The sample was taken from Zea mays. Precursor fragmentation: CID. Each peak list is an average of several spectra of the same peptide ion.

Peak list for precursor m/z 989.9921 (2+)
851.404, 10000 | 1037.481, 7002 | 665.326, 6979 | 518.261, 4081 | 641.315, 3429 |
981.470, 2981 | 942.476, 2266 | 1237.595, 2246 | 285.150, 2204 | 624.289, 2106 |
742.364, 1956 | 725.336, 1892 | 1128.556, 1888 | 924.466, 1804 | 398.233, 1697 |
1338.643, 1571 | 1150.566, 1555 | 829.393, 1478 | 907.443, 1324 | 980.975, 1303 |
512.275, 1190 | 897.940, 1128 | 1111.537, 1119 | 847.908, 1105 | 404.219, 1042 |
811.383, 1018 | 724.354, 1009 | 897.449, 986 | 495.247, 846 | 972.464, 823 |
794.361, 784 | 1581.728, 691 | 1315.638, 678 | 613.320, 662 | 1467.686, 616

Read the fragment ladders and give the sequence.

The precursor at m/z 989.9921 with charge 2+ has a neutral mass of 1977.970 Da.

y ladder from the C-terminus, baseline water + proton = 19.018:
y? 404.219: +385.201 = a gap (residues unknown)
y? 518.261: +114.042 = N
y? 665.326: +147.065 = F
y? 851.404: +186.078 = W
y? 1037.481: +186.077 = W
y? 1150.566: +113.085 = L/I
y? 1237.595: +87.029 = S
y? 1338.643: +101.048 = T
y? 1467.686: +129.043 = E
y? 1581.728: +114.042 = N
MH+ minus the last y ion: 397.25 = a gap (residues unknown)

From the N-terminus, the b series, with one proton (1.007) as its origin:
b? 285.150: +284.143 = a gap that may be F + H, or Q + R (this step gives no order)
b? 398.233: +113.083 = L/I
b? 512.275: +114.042 = N
b? 641.315: +129.040 = E
b? 742.364: +101.049 = T
b? 829.393: +87.029 = S
b? 942.476: +113.083 = L/I
b? 1128.556: +186.080 = W

That gives <284.143>LNETSLWWFN<385.201>; these steps do not settle the rest. L is written for L/I.

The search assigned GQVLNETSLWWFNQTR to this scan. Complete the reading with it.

GQV accounts for the 284.143 gap (calc. 284.148).
QTR accounts for the 385.201 gap (calc. 385.207).
The peptide's calculated mass is 1977.970 Da.

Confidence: 99%
Fragment ions: b(3) at 285.150; b(4) at 398.233; y(3) at 404.219; b(5)-NH3 at 495.247; b(5) at 512.275; y(4) at 518.261; a(6) at 613.320; b(6)-NH3 at 624.289; b(6) at 641.315; y(5) at 665.326; b(7)-H2O at 724.354; b(7)-NH3 at 725.336; b(7) at 742.364; b(8)-H2O at 811.383; b(8) at 829.393; y(13)(2+) at 847.908; y(6) at 851.404; y(14)(2+) at 897.449; y(14)(2+)+i at 897.940; b(9)-H2O at 924.466; b(9) at 942.476; parent-H2O(2+) at 980.975; parent-NH3(2+) at 981.470; y(7) at 1037.481; b(10)-NH3 at 1111.537; b(10) at 1128.556; y(8) at 1150.566; y(9) at 1237.595; y(10) at 1338.643; y(11) at 1467.686; y(12) at 1581.728